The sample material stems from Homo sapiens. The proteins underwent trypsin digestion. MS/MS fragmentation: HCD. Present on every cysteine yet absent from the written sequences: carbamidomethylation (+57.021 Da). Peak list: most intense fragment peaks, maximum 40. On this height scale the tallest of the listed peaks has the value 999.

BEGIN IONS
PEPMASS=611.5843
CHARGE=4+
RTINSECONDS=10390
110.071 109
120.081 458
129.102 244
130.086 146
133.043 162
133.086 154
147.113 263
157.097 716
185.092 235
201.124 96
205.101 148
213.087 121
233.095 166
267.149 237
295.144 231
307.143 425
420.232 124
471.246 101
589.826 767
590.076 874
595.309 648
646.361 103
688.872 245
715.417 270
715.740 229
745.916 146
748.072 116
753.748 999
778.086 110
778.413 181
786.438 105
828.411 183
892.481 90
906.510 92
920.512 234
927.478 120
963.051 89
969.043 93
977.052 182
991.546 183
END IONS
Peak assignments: {"147.113": "y1", "307.143": "y2", "420.232": "y3", "688.872": "y12^2", "753.748": "y20^3", "589.826": "y21^4", "185.092": "b2", "129.102": "y1-H2O", "130.086": "y1-NH3", "157.097": "a2", "120.081": "immonium F", "133.043": "immonium C(cam)", "590.076": "y21^4 iso1"}
Proposed sequence: SPN(deam)GTIRNILGGTVFREPIICK
Probability: 70%
Not ruled out: SPNGTIRN(deam)ILGGTVFREPIICK [20%]
These differ only in where the modification sits.
From protein: Isocitrate dehydrogenase [NADP], mitochondrial (IDH2, P48735); Location: 134-155; Observed mass: 2442.308 Da